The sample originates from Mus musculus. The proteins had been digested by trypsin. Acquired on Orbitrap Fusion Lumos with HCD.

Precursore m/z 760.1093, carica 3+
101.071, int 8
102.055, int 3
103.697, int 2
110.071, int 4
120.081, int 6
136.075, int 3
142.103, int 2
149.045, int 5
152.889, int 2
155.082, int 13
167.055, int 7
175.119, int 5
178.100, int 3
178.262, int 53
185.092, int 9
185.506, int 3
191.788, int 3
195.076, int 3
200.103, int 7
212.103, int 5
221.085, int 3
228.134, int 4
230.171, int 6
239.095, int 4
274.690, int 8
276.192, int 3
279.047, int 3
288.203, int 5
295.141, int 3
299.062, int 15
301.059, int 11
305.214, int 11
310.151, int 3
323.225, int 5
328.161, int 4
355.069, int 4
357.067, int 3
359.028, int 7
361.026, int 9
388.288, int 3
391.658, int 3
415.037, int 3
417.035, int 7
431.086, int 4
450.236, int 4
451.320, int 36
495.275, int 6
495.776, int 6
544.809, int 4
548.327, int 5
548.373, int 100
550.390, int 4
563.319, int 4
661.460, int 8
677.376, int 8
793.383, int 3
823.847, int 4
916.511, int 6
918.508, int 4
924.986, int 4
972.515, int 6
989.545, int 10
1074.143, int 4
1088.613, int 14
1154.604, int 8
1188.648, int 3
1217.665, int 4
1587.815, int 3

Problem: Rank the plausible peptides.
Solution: GPPPTLNLQAVQAQTTLPK[TMTpro]
Confidence: 0.99

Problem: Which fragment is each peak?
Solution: 451.32 y1 | 548.37 y2 | 274.69 y2^2+ | 661.46 y3 | 155.08 b2 | 450.24 b5 | 563.32 b6 | 918.51 b9 | 989.55 b10 | 1088.61 b11 | 972.52 b10-NH3 | 328.16 int. QAQ | 101.07 imm(Q) | 305.21 tag ion

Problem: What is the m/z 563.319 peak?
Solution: m/z 563.319 represents b6, namely the first 6 residues (GPPPTL), charge 1+.

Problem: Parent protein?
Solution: Titin (Ttn, A2ASS6), residues 3829 to 3847.